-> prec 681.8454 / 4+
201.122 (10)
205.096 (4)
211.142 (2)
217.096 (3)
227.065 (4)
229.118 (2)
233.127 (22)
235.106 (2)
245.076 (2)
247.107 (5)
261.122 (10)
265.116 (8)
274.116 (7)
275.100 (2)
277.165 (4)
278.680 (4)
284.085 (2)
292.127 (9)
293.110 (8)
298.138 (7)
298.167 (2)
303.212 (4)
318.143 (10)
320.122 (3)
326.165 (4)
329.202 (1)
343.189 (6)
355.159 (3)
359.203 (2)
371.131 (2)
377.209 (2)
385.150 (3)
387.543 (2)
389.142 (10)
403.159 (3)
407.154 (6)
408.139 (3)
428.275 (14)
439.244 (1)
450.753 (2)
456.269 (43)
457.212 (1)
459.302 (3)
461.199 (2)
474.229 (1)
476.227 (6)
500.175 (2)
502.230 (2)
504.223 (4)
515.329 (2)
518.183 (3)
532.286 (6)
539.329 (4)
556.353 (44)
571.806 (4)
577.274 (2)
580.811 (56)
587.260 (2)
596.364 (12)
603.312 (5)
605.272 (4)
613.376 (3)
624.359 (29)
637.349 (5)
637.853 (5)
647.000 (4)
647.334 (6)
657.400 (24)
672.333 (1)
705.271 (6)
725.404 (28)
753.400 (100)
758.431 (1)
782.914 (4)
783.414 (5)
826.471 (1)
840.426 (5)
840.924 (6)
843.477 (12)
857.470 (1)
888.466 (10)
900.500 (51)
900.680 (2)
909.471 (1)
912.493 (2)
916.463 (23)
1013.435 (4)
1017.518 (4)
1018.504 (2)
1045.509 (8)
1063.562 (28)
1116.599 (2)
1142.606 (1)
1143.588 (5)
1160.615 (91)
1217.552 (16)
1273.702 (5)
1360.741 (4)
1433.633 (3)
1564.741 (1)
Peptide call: RWLPAEYEDGFSLPYGWTPGVKR, very high
PTMs: none
Formula: C129H182N32O34
Calculated monoisotopic mass: 2723.3496 Da
Precursor mass error: +1.1 ppm
Intensity explained: 89%
Species: Homo sapiens
Residues whose order the peaks leave open: R1-W2, G20-V21, K22-R23
Explained peaks: 201.12 internal-SL, 205.10 internal-GF, 211.14 internal-LP, 217.10 internal-FS-18, 227.07 internal-ED-18, 233.13 internal-PY-28, 235.11 internal-FS, 245.08 internal-ED, 261.12 internal-PY, 265.12 internal-EY-28, 274.12 internal-GFS-18, 275.10 internal-EY-18, 277.17 b4^2, 278.68 y5^2, 292.13 internal-GFS, 293.11 internal-EY, 298.14 internal-PAE, 303.21 y2, 318.14 internal-PYG, 320.12 internal-DGF, 329.20 y6^2, 343.19 b2, 387.54 y10^3, 407.15 internal-DGFS, 408.14 internal-YED, 428.28 a3, 439.24 b3-17, 450.75 y8^2, 456.27 b3, 459.30 y4, 461.20 internal-PAEY, 504.22 internal-PYGW, 532.29 y9^2, 539.33 y5-17, 556.35 y5, 571.81 y10-18^2, 580.81 y10^2, 596.36 a5, 605.27 internal-PYGWT, 624.36 b5, 637.35 y11^2, 637.85 y11^2 13C, 657.40 y6, 705.27 internal-PAEYED, 725.40 a6, 753.40 b6, 782.91 y14^2, 783.41 y14^2 13C, 840.43 y15^2, 840.92 y15^2 13C, 843.48 y7, 888.47 a7, 900.50 y8, 916.46 b7, 1045.51 b8, 1063.56 y9, 1142.61 y10-18, 1143.59 y10-17, 1160.62 y10, 1217.55 b10, 1273.70 y11, 1360.74 y12, 1433.63 b12-18, 1564.74 b13

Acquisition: This sample is of Homo sapiens origin. Recorded for this sample: material: urine; method: MStern blot, Q Exactive, 75 min gradient, DDA. Precursor fragmentation: HCD.